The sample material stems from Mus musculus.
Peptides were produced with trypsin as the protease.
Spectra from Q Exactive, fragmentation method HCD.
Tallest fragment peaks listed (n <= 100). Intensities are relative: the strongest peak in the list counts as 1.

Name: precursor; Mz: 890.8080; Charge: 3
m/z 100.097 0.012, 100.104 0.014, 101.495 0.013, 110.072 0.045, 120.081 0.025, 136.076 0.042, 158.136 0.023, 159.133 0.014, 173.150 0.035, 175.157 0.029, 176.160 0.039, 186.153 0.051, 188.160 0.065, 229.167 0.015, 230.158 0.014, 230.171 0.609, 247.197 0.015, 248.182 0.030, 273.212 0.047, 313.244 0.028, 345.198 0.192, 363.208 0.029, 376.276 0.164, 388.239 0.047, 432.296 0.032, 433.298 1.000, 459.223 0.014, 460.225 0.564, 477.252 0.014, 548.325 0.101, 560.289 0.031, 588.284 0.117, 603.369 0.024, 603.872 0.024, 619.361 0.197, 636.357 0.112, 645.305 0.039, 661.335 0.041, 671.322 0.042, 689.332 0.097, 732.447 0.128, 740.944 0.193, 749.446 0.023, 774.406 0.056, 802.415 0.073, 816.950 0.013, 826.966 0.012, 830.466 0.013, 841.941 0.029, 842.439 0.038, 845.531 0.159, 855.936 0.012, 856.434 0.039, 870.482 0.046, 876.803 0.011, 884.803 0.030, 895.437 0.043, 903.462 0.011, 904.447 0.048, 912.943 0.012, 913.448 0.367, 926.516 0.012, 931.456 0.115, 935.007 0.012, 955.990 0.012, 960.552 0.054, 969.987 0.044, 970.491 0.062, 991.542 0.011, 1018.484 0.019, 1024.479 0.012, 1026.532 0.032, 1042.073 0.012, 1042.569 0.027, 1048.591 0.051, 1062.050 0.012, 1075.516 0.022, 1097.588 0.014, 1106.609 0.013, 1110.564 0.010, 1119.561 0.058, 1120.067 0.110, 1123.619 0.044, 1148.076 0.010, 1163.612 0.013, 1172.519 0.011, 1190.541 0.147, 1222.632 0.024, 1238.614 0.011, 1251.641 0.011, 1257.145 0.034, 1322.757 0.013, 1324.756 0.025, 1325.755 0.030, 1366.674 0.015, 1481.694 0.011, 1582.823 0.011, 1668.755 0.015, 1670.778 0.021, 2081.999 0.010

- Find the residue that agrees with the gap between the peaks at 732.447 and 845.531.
  The peaks are 113.084 apart, matching leucine or isoleucine (L/I) with residue mass 113.084.

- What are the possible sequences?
  - [TMT6plex]-DDQTLESGDK[TMT6plex]YDIIADGK[TMT6plex], 0.99

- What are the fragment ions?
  {"136.076": "immonium Y", "230.171": "cleaved tag", "345.198": "b1", "376.276": "y1", "433.298": "y2", "460.225": "b2", "548.325": "y3", "560.289": "a3", "588.284": "b3", "619.361": "y4", "636.357": "int DK[TMT6plex]Y", "661.335": "a4", "671.322": "b4-H2O", "689.332": "b4", "732.447": "y5", "740.944": "y9^2", "774.406": "b10^2", "802.415": "b5", "826.966": "y11^2", "845.531": "y6", "855.936": "b11^2", "870.482": "y12^2", "884.803": "parent-H2O^3", "903.462": "a6", "904.447": "b12-H2O^2", "913.448": "b12^2", "931.456": "b6", "935.007": "y13^2", "960.552": "y7", "969.987": "b13^2", "970.491": "b13^2 13C", "991.542": "y14^2", "1018.484": "b7", "1026.532": "b14^2", "1042.073": "y15^2", "1042.569": "y15^2 13C", "1062.050": "b15^2", "1075.516": "b8", "1097.588": "y16-NH3^2", "1110.564": "b16-H2O^2", "1119.561": "b16^2", "1120.067": "b16^2 13C", "1123.619": "y8", "1148.076": "b17^2", "1163.612": "y17^2", "1172.519": "b9-H2O", "1190.541": "b9"}

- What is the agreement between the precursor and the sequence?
  Taking 890.8074 as the calculated m/z, the error equals +0.6 ppm.

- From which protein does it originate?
  Titin (Ttn, A2ASS6), residues 14376 to 14393.